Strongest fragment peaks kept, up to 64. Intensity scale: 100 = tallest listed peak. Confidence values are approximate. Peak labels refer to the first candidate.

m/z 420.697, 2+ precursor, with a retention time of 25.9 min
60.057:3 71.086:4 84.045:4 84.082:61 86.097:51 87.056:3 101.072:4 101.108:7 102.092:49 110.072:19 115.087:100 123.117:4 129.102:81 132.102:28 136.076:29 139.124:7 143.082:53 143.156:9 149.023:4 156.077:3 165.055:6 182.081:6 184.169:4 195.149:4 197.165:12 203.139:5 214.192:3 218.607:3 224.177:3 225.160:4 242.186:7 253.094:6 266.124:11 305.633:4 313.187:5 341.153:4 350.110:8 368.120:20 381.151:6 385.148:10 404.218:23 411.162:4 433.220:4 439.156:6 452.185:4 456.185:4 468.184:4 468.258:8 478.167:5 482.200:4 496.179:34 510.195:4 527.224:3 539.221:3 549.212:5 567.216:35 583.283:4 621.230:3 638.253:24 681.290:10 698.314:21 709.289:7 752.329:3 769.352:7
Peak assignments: 132.102 is y(1)+, 203.139 is y(2)+, 468.258 is y(4)+, 583.283 is y(5)+, 698.314 is y(6)+, 769.352 is y(7)+, 143.082 is b(2)+, 510.195 is b(5)+, 638.253 is b(6)+, 709.289 is b(7)+, 313.187 is y(3)-H2O+, 681.290 is y(6)-NH3+, 752.329 is y(7)-NH3+, 621.230 is b(6)-NH3+, 115.087 is a(2)+, 482.200 is a(5)+, 368.120 is internal DDH, 381.151 is internal DHQ, 439.156 is internal ADDH, 496.179 is internal DDHQ, 84.045 is immonium Q-NH3, 86.097 is immonium L/I, 101.072 is immonium Q, 110.072 is immonium H
Proposed peptide: AADDHQAL - confident
Mods: none; Chemical formula: C34H53N11O14; Calculated mass: 839.3773 Da; Bonds covered: 7 of 7; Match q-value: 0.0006; Protein: DDB1- and CUL4-associated factor 7 (DCAF7, P61962); Organism: Homo sapiens; Observed mass: 839.379 Da

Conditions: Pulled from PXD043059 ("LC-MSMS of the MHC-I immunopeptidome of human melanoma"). This one is from Homo sapiens. The sample: extract: MHC class I immunoprecipitated peptides. The experiment did not involve protease digestion of the sample. Measured on orbitrap.